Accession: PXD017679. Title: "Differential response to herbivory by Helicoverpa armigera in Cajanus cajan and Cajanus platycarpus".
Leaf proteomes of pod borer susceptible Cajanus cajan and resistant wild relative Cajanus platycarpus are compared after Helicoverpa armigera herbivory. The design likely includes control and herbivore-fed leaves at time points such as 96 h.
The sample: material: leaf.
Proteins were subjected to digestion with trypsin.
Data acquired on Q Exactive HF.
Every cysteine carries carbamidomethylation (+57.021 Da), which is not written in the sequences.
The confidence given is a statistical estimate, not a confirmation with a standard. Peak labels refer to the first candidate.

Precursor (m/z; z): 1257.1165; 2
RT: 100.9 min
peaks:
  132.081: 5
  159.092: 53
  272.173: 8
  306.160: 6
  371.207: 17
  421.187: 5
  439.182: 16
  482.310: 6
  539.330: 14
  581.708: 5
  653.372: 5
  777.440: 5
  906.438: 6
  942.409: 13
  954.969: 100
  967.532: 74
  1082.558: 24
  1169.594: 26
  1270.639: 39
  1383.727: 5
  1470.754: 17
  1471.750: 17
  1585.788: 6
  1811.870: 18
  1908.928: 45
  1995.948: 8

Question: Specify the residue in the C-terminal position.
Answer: Arginine, symbol R.

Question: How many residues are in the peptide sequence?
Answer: 24 residues in total.

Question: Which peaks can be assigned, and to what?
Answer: 272.173 -> y2 +PR; 482.310 -> y4 +PL; 539.330 -> y5 +G; 653.372 -> y6 +N; 967.532 -> y10; 1082.558 -> y11 +N[Deamidated]; 1169.594 -> y12 +S; 1270.639 -> y13 +T; 1383.727 -> y14 +L; 1470.754 -> y15 +S; 1585.788 -> y16 +D; 1811.870 -> y18 +PE; 906.438 -> y18++; 1908.928 -> y19 +P; 954.969 -> y19++; 1995.948 -> y20 +S; 371.207 -> b3 +ALW; 421.187 -> internal WFS; 439.182 -> internal PPED; 159.092 -> immonium W; 1471.750 -> y15 isotope

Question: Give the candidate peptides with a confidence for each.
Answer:
- ALWFSPPEDSLTSN[Deamidated]GSGINGPLPR (prob. 0.99)

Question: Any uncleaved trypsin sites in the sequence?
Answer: It has none.